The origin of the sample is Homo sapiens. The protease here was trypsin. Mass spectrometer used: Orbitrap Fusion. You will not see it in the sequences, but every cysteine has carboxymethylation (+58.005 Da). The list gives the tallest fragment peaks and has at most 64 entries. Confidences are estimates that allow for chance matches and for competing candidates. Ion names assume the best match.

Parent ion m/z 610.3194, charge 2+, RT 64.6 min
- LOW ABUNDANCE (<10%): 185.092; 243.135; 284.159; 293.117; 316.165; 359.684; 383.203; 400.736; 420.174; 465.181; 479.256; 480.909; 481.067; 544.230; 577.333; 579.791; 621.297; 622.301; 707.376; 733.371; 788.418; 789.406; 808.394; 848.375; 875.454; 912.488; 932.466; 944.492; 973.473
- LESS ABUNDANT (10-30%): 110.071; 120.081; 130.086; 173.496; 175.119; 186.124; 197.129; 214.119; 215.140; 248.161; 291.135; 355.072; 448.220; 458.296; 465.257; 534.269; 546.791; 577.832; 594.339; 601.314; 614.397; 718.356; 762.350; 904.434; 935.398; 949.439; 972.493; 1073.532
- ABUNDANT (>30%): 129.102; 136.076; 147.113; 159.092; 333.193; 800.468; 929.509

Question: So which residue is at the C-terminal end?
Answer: Lysine (K).

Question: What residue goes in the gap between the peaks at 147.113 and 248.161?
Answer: Gap: 101.048 | Match: threonine (T) | Residue mass: 101.048

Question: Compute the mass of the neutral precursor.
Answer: The neutral mass is 1218.624 Da, from (m/z − 1.00728) × 2.

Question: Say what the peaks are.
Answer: y1 147.11; y2 248.16; y4 458.30; y5 614.40; y7 800.47; y7++ 400.74; y8 929.51; y8++ 465.26; y9++ 546.79; b2 291.14; b3 420.17; b6 762.35; b8 972.49; b9 1073.53; y1-H2O 129.10; y1-NH3 130.09; y8-NH3 912.49; a8 944.49; precursor-H2O++ 601.31; int. ERP 383.20; imm. Y 136.08

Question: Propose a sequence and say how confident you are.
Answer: (fo)-VYEGERPLTK - 85%

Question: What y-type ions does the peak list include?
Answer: y1, y2, y4, y5, y7, y8 and y9.

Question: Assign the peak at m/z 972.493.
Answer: Ion: b8. m/z: 972.493. Corresponds to the first 8 residues (VYEGERPL), charge 1+.